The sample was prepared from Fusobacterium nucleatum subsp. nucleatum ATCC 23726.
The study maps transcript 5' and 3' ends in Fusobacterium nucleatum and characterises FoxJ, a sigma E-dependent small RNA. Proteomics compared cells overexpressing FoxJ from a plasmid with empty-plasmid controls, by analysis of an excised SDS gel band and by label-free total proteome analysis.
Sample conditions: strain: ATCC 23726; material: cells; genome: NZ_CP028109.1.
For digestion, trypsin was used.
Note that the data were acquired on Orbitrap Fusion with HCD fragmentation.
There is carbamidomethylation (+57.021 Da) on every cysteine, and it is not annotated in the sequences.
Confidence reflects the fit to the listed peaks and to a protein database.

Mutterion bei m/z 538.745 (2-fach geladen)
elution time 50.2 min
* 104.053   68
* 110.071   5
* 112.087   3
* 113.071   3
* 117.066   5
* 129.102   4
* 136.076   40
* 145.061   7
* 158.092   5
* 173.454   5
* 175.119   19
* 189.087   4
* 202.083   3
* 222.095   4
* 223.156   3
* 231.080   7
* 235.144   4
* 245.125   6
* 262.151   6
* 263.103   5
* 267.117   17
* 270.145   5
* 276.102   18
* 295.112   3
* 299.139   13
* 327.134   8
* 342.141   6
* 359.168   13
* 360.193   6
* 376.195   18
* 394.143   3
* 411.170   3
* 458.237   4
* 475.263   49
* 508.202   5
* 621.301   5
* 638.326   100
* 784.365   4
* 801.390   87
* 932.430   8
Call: SGMYYVNSR - confident, 99%
Chemical formula: C46H69N13O15S
Explained intensity: 87%
Bonds covered: 7 of 8
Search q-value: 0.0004
Taxon: Fusobacterium nucleatum
Observed mass: 1075.475 Da
Order not shown by the fragments: S1-G2
Interpreted peaks:
* 104.053   68 (immonium M)
* 110.071   5 (?)
* 112.087   3 (immonium R-NH3)
* 113.071   3 (?)
* 117.066   5 (a2)
* 129.102   4 (?)
* 136.076   40 (immonium Y)
* 145.061   7 (b2)
* 158.092   5 (y1-NH3)
* 173.454   5 (?)
* 175.119   19 (y1)
* 189.087   4 (?)
* 202.083   3 (int(NS))
* 222.095   4 (?)
* 223.156   3 (?)
* 231.080   7 (?)
* 235.144   4 (?)
* 245.125   6 (y2-NH3)
* 262.151   6 (y2)
* 263.103   5 (?)
* 267.117   17 (int(MY-CO))
* 270.145   5 (?)
* 276.102   18 (b3)
* 295.112   3 (int(MY))
* 299.139   13 (int(YY-CO))
* 327.134   8 (int(YY))
* 342.141   6 (?)
* 359.168   13 (y3-NH3)
* 360.193   6 (?)
* 376.195   18 (y3)
* 394.143   3 (?)
* 411.170   3 (?)
* 458.237   4 (y4-NH3)
* 475.263   49 (y4)
* 508.202   5 (?)
* 621.301   5 (y5-NH3)
* 638.326   100 (y5)
* 784.365   4 (y6-NH3)
* 801.390   87 (y6)
* 932.430   8 (y7)